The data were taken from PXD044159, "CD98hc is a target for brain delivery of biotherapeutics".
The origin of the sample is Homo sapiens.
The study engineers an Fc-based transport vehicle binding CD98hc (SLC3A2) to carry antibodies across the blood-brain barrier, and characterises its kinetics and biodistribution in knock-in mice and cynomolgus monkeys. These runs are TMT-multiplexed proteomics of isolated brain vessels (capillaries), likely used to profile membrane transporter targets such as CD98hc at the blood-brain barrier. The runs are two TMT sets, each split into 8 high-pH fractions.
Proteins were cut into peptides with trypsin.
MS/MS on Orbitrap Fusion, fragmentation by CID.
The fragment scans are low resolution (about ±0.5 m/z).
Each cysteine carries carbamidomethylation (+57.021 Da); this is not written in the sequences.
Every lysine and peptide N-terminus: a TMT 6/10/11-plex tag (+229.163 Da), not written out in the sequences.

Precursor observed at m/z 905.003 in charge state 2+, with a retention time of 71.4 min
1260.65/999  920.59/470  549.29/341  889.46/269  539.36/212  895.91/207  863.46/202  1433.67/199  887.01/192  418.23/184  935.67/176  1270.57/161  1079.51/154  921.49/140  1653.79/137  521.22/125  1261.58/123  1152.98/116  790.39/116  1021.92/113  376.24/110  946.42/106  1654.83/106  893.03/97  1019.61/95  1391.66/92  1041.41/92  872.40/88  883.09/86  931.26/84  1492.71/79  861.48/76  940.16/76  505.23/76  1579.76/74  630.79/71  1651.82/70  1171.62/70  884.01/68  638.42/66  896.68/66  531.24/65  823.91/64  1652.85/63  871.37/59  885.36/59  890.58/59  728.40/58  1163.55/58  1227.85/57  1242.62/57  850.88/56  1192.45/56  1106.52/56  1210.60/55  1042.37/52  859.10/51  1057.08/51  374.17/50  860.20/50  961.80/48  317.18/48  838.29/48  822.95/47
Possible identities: {"STMPGSVGPQVYK": "almost certain, 99%"}
Mods: only the fixed ones | Calculated monoisotopic mass: 1807.9908 Da | Explained intensity: 63% | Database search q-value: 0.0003 | From protein: Delta-sarcoglycan (SGCD, Q92629) | Observed mass: 1807.991 Da
Peak identities: b1 = 317.18, y1 = 376.24, b2 = 418.23, a3 or y2-18 = 521.22, b3-18 = 531.24, y2 = 539.36, b3 = 549.29, y10(2+) = 630.79, y3 = 638.42, b6 = 790.39, a7 = 861.48, y5 = 863.46, b7-18 = 871.37, b7 = 889.46, b7 M+1 = 890.58, parent-18(2+) = 895.91, y6 = 920.59, y6 M+1 = 921.49, b8 = 946.42, y7 = 1019.61, y8 = 1106.52, y9 = 1163.55, b10 = 1171.62, y10 = 1260.65, y10 M+1 = 1261.58, b11 = 1270.57, y11 = 1391.66, b12 = 1433.67, y12 = 1492.71